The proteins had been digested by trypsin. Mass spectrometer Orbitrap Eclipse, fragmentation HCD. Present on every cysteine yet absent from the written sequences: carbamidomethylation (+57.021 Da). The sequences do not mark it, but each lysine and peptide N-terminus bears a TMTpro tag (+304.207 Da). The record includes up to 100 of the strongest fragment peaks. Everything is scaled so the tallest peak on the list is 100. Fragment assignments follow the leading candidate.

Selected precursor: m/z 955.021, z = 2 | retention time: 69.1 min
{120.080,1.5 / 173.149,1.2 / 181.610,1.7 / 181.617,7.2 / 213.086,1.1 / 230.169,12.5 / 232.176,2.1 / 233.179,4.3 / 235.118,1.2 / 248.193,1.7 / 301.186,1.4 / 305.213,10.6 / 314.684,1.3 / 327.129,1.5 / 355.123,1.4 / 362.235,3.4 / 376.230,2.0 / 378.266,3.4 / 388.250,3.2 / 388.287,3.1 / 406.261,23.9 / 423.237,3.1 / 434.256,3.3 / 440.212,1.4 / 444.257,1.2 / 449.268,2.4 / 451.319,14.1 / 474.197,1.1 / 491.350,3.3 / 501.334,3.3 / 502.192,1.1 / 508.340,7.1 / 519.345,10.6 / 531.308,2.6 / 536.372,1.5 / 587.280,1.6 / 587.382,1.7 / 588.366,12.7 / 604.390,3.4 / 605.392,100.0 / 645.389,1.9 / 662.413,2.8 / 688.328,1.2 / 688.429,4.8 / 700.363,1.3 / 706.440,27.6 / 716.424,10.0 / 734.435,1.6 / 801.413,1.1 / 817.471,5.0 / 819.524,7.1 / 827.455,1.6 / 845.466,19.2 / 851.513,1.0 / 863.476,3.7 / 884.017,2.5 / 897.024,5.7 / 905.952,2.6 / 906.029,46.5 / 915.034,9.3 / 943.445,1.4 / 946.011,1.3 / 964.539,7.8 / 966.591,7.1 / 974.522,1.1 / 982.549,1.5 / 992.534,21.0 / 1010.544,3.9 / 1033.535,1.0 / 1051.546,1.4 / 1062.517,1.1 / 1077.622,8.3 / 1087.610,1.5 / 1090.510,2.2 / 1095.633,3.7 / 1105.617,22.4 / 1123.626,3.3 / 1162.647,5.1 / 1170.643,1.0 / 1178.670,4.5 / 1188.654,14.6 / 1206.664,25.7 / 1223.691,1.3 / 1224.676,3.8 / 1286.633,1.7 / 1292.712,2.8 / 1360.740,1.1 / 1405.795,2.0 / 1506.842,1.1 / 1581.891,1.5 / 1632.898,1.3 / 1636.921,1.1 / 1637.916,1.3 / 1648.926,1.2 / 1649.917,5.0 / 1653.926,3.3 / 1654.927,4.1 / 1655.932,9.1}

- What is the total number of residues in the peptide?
  11 residues.

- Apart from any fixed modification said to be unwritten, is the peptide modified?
  Reportable modification: yes; phosphorylation on S3.

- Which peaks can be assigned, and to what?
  [(451.319, "y1"), (508.340, "y2"), (605.392, "y3"), (706.440, "y4"), (819.524, "y5"), (966.591, "y6"), (1095.633, "y7"), (1223.691, "y8"), (406.261, "b1"), (519.345, "b2"), (943.445, "b5"), (1090.510, "b6"), (587.382, "y3-H2O"), (688.429, "y4-H2O"), (1077.622, "y7-H2O"), (1292.712, "y9-H3PO4"), (1405.795, "y10-H3PO4"), (501.334, "b2-H2O"), (588.366, "b3-H3PO4"), (716.424, "b4-H3PO4"), (845.466, "b5-H3PO4"), (992.534, "b6-H3PO4"), (1105.617, "b7-H3PO4"), (1206.664, "b8-H3PO4"), (1286.633, "b8-H2O"), (1360.740, "b10-H3PO4"), (378.266, "a1"), (491.350, "a2"), (1062.517, "a6"), (906.029, "prec-H3PO4++"), (946.011, "prec-H2O++"), (120.080, "imm(F)"), (305.213, "intact tag")]

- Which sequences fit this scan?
    TIS[Phospho]QEFLTPGK	almost certain

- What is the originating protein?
  Nexilin (NEXN, Q0ZGT2), residues 363 to 373.

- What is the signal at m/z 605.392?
  m/z 605.392 = y3; the last 3 residues (PGK), charge 1+.